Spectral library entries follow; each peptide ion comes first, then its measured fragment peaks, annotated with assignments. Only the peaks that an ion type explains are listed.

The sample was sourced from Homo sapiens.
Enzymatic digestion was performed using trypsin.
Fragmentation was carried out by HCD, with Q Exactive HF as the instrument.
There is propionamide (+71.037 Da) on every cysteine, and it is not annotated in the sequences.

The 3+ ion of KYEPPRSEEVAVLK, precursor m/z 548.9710
(129.1024,100) <y1-H2O>
(130.0864,20) <y1-NH3>
(136.0759,9) <imm(Y)>
(147.1129,26) <y1>
(242.1870,4) <y2-H2O>
(260.1972,16) <y2>
(543.2959,13) <p-NH3 3+>
(608.3091,6) <b10 2+>
(612.8524,37) <y11 2+>
(615.3080,5) <b5>
(635.3132,4) <b11-NH3 2+>
(635.8177,4) <b11-NH3 2+ iso1>
(643.8233,21) <b11 2+>
(677.3719,15) <y12 2+>
(693.3615,7) <b12 2+>
(750.3975,5) <y13-NH3 2+>
(758.9055,33) <y13 2+>
Probability correct: 99%